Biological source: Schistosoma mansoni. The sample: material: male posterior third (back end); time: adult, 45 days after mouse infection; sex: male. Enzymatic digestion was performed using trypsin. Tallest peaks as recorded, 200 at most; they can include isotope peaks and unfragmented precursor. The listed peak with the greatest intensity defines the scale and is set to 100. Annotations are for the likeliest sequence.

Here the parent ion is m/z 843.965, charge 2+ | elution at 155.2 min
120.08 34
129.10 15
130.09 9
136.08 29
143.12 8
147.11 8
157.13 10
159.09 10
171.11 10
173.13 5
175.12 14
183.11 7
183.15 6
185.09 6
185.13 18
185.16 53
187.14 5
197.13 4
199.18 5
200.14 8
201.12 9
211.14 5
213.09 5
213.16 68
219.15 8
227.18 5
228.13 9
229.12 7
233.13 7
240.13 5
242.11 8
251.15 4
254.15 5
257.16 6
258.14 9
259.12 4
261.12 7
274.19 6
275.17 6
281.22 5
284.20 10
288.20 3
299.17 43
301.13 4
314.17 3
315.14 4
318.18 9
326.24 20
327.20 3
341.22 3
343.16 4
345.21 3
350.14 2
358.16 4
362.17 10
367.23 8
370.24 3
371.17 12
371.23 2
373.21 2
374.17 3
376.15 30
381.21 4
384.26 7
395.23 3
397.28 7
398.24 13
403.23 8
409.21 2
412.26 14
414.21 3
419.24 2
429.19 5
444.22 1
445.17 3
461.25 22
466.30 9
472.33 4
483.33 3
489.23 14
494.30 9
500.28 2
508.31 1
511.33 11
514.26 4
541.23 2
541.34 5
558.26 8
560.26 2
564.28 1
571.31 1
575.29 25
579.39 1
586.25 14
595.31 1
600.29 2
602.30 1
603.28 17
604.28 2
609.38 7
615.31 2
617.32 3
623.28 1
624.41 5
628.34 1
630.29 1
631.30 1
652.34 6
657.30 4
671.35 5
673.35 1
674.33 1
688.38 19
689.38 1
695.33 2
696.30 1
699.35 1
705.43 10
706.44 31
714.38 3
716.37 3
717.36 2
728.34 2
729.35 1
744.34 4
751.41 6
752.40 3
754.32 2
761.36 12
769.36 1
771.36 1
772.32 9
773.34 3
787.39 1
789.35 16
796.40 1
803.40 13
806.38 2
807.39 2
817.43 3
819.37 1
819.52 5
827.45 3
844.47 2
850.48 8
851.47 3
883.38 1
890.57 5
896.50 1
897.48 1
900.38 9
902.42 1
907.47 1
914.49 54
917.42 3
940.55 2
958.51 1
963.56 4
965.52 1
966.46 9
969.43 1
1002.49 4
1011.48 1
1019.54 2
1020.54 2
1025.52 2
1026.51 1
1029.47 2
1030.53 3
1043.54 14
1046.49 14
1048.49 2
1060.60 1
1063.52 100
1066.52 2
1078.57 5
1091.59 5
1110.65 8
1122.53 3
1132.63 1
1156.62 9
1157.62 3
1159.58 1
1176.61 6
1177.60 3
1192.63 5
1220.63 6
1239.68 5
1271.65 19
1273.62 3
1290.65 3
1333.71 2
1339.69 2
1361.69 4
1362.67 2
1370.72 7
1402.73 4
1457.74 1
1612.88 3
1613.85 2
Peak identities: 147.11 = y1, 275.17 = y2, 461.25 = y3, 575.29 = y4, 688.38 = y5, 803.40 = y6, 966.46 = y7, 1063.52 = y8, 1176.61 = y9, 1290.65 = y10, 1361.69 = y11, 213.16 = b2, 326.24 = b3, 397.28 = b4, 511.33 = b5, 624.41 = b6, 129.10 = y1-H2O, 130.09 = y1-NH3, 257.16 = y2-H2O, 258.14 = y2-NH3, 444.22 = y3-NH3, 558.26 = y4-NH3, 671.35 = y5-NH3, 1046.49 = y8-NH3, 1159.58 = y9-NH3, 1273.62 = y10-NH3, 1457.74 = y12-NH3, 494.30 = b5-NH3, 185.16 = a2, 483.33 = a5, 284.20 = VIA internal, 299.17 = IAN internal, 343.16 = DLN internal, 376.15 = PYD internal, 398.24 = VIAN internal, 412.26 = IANI internal, 414.21 = LNW internal, 429.19 = NWQ internal, 489.23 = IPYD internal, 603.28 = PYDLN internal, 789.35 = PYDLNW internal, 136.08 = imm. Y, 159.09 = imm. W, 604.28 = PYDLN internal iso1, 689.38 = y5 iso1
Possible sequences:
- IVIANIPYDLNWQK (confident, 99%)
Theoretical neutral mass: 1685.9141 Da
Explained intensity: 46%
Bond coverage: 12 of 13